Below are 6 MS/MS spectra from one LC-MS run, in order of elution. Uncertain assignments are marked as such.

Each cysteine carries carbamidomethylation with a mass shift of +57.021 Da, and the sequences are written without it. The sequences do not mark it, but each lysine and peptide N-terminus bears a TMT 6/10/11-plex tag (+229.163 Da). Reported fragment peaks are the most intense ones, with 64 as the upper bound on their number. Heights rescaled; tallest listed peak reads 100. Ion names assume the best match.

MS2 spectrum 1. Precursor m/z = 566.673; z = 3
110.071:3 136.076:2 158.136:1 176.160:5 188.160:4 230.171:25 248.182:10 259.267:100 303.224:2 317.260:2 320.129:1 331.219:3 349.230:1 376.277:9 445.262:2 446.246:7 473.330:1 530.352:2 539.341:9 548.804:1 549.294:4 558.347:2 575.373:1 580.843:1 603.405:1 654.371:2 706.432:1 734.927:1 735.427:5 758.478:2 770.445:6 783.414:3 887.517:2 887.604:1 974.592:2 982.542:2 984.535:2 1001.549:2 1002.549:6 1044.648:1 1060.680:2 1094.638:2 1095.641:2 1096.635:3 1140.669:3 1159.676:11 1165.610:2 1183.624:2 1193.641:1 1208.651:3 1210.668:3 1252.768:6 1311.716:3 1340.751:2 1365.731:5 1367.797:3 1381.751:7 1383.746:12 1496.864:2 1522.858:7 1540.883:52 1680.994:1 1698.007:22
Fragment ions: y1+ +K (376.277) | y2+ +Y (539.341) | y3+ +N[+0.9840] (654.371) | y4+ +E (783.414) | y5+ +K (1140.669) | y7+ +NI (1367.797) | b1+ +T (331.219) | b2+ +N (445.262) | b3+ +I (558.347) | b5+ +KE (1044.648) | b6+ +N[+0.9840] (1159.676) | a1+ (303.224) | a3+ (530.352) | prec+ (1698.007) | Y immonium (136.076) | intact tag (230.171)
Leading candidate: TNIKEN[+0.9840]YK (prob. 0.90)

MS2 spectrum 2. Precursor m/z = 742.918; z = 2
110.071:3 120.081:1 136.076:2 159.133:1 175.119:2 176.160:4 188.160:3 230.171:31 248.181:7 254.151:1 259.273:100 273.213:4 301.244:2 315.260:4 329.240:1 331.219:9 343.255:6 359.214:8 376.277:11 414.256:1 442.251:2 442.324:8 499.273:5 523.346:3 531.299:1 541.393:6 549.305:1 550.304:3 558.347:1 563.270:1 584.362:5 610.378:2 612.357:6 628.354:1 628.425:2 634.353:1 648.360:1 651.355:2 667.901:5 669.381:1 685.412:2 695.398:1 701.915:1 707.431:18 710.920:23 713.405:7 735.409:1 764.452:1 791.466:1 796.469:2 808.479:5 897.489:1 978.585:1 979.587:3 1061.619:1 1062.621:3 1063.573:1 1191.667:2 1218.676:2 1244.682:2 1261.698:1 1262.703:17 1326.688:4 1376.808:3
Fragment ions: y1+ +K (376.277) | y2+ +F (523.346) | y3+ +S (610.378) | y4+ +P (707.431) | y5+ +T (808.479) | y7+ +GI (978.585) | b1+ +E (359.214) | b3+ +M[+15.9949]G (563.270) | y8-CH4SO+ (1061.619) | b2-CH4SO+ (442.251) | b3-CH4SO+ (499.273) | b4-CH4SO+ (612.357) | b5-CH4SO+ (713.405) | b7-CH4SO+ (897.489) | a1+ (331.219) | F immonium (120.081) | intact tag (230.171) | y7+ 13C (979.587) | y8-CH4SO+ 13C (1062.621)
Leading candidate: EM[+15.9949]GITPSFK isolated at M+1 (prob. 0.99)

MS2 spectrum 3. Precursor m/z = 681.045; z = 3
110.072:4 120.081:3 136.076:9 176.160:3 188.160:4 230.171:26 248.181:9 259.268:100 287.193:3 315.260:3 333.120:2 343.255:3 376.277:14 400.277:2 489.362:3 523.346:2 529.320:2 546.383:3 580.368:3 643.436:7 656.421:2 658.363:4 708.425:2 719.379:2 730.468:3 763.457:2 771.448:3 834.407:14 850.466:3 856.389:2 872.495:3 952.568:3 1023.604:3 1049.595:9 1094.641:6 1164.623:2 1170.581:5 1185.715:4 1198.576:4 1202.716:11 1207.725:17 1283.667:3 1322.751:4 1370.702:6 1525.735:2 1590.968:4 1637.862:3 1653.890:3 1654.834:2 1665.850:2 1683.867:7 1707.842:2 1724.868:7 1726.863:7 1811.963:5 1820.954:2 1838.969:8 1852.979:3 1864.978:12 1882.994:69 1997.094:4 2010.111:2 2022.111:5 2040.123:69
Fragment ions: no assignments
Leading candidate: none found

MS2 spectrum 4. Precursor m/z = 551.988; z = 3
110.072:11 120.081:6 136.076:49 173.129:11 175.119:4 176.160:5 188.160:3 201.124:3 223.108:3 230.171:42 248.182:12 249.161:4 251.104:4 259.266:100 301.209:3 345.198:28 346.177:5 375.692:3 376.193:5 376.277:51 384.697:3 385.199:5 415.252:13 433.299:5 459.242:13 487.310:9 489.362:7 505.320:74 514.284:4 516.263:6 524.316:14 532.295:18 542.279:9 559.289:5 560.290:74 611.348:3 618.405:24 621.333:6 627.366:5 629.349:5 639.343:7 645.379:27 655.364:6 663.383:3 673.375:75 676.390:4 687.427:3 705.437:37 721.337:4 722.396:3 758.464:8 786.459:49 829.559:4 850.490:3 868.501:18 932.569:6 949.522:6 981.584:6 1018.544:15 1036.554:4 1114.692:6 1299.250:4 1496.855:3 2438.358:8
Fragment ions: y1+ +K (376.277) | y2+ +E (505.320) | y3+ +I (618.405) | y4+ +S (705.437) | y5+ +Y (868.501) | y6+ +L (981.584) | b1+ +N[+0.9840] (345.198) | b2+ +N (459.242) | b3+ +T (560.290) | b4+ +I (673.375) | b5+ +L (786.459) | b6+ +Y (949.522) | b7+ +S (1036.554) | y2-H2O+ (487.310) | y4-H2O+ (687.427) | y5-H2O+ (850.490) | b3-H2O+ (542.279) | b4-H2O+ (655.364) | b7-H2O+ (1018.544) | a3+ (532.295) | a4+ (645.379) | a5+ (758.464) | SI-CO internal (173.129) | SI internal (201.124) | YS-CO internal (223.108) | YS internal (251.104) | Y immonium (136.076) | intact tag (230.171)
Leading candidate: N[+0.9840]NTILYSIEK (prob. 0.98)

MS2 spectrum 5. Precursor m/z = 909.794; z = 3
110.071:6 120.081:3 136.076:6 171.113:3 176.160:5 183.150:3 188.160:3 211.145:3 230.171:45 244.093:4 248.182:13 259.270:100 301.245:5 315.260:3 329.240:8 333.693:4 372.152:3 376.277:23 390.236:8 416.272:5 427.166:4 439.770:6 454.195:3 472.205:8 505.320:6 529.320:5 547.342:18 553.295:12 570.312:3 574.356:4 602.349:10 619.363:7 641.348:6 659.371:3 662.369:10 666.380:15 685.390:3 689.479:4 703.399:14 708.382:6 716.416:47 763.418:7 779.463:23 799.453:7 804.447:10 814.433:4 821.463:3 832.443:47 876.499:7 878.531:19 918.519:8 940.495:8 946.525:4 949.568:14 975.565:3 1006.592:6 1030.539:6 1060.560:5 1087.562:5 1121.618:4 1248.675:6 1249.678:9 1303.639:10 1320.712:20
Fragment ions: y1+ +K (376.277) | y2+ +E (505.320) | y3+ +N (619.363) | y4+ +P (716.416) | b1+ +V (329.240) | b2+ +S (416.272) | b3+ +W (602.349) | b4+ +T (703.399) | b5+ +E (832.443) | b7+ +PT (1030.539) | b8+ +G (1087.562) | b10+ +TD (1303.639) | y5-CH4SO+ (799.453) | y6-CH4SO+ (946.525) | y7-CH4SO+ (1060.560) | b4-H2O+ (685.390) | b5-H2O+ (814.433) | a1+ (301.245) | a3+ (574.356) | a5+ (804.447) | PTGTD internal (472.205) | F immonium (120.081) | intact tag (230.171)
Leading candidate: VSWTEPTGTDVSLNFM[+15.9949]PNEK isolated at M+1 (prob. 0.70); else VSWTEPTGTDVSLN[+0.9840]FM[+15.9949]PNEK (prob. 0.25)
A deamidated peptide is hard to tell from a heavier isotope of the unmodified one.

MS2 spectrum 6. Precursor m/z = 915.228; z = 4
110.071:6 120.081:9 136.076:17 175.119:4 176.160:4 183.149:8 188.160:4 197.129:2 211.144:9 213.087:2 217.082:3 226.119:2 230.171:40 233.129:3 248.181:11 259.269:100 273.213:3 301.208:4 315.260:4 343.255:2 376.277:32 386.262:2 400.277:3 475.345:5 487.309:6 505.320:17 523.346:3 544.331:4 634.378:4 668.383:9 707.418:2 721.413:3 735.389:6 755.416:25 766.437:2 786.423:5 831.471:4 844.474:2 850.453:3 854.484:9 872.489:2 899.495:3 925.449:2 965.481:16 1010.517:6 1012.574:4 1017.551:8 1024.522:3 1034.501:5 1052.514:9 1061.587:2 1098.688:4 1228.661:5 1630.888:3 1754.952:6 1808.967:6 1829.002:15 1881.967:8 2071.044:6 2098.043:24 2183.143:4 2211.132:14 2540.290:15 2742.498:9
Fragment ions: y1+ +K (376.277) | y2+ +E (505.320) | y3+ +Y (668.383) | y4+ +S (755.416) | y5+ +V (854.484) | y6+ +Y (1017.551) | b1+ +A (301.208) | b2+ +V (400.277) | b3+ +S (487.309) | b4+ +F (634.378) | b5+ +S (721.413) | b6+ +E (850.453) | b7+ +D (965.481) | b8+ +S (1052.514) | b13+ (1881.967) | b15+ +SE (2098.043) | b16+ +L (2211.132) | b19+ +LTD (2540.290) | b8-H2O+ (1034.501) | a1+ (273.213) | a8+ (1024.522) | a16+ (2183.143) | SE internal (217.082) | PKDSE internal (786.423) | F immonium (120.081) | Y immonium (136.076) | intact tag (230.171)
Leading candidate: AVSFSEDSPYPKDSELLTDVYVSYEK isolated at M+2 (prob. 0.99)

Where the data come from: Sample from Bacillus subtilis PY79. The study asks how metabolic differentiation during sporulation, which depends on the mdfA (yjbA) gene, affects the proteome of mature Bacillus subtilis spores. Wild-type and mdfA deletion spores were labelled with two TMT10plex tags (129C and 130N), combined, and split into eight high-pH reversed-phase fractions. For digestion, trypsin was used. The peptides were measured on Orbitrap Fusion.